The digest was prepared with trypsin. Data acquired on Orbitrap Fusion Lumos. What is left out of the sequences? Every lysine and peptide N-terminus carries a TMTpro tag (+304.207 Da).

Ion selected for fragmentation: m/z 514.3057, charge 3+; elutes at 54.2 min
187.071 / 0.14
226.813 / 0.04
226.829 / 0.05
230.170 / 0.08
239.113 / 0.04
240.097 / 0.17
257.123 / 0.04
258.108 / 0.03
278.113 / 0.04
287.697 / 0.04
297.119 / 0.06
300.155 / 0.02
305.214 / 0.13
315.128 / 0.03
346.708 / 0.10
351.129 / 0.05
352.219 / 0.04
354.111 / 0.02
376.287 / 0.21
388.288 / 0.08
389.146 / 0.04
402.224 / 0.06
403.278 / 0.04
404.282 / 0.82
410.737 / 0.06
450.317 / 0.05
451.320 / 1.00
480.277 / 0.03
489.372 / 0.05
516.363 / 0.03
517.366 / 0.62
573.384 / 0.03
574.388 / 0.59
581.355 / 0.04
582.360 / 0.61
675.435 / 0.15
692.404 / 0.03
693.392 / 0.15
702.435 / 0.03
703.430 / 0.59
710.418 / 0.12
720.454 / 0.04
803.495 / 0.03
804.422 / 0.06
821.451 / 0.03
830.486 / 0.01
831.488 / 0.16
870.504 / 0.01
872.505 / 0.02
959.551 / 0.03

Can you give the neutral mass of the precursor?
Take the m/z, subtract 1.00728, multiply what remains by 3, and you get 1539.895 Da.

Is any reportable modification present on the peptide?
No modification to report.

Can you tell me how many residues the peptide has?
Residues: 8.

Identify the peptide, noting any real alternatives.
{"VIGEQQMK": "firm, 99%"}

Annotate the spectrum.
451.320: y1+ | 582.360: y2+ | 710.418: y3+ | 404.282: b1+ | 517.366: b2+ | 574.388: b3+ | 703.430: b4+ | 831.488: b5+ | 959.551: b6+ | 692.404: y3-H2O+ | 693.392: y3-NH3+ | 821.451: y4-NH3+ | 376.287: a1+ | 489.372: a2+ | 675.435: a4+ | 803.495: a5+ | 187.071: internal GE | 240.097: internal EQ-H2O | 257.123: internal QQ | 258.108: internal EQ | 297.119: internal GEQ-H2O | 300.155: internal IGE | 315.128: internal GEQ | 305.214: whole tag

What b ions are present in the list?
b1, b2, b3, b4, b5 and b6.

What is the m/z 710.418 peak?
Ion y3+ is the peak at m/z 710.418: the last 3 residues (QMK), charge 1+.

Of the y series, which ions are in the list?
y1, y2 and y3.

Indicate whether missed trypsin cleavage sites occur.
No.